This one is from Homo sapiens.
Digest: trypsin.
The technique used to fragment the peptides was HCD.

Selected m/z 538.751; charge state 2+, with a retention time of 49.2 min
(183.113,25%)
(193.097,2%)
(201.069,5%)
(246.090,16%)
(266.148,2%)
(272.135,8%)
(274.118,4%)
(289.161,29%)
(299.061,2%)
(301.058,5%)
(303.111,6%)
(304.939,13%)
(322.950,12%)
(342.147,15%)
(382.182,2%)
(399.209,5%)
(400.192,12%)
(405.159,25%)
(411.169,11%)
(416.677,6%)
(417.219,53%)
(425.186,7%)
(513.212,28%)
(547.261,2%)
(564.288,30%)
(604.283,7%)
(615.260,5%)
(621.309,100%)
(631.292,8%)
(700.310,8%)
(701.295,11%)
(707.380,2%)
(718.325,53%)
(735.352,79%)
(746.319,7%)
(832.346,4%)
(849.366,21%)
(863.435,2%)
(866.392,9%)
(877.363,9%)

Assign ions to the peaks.
289.161 is y2; 417.219 is y3; 564.288 is y4; 621.309 is y5; 735.352 is y6; 866.392 is y7; 342.147 is b3; 513.212 is b5; 272.135 is y2-NH3; 399.209 is y3-H2O; 400.192 is y3-NH3; 547.261 is y4-NH3; 604.283 is y5-NH3; 718.325 is y6-NH3; 849.366 is y7-NH3; 425.186 is y7-NH3^2+; 193.097 is b2-H2O; 183.113 is a2; 246.090 is internal MN; 303.111 is internal MNG

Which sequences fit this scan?
[Gln->pyro-Glu]-QVMNGFQNR
Probability correct: 99%

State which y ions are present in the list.
y2, y3, y4, y5, y6 and y7.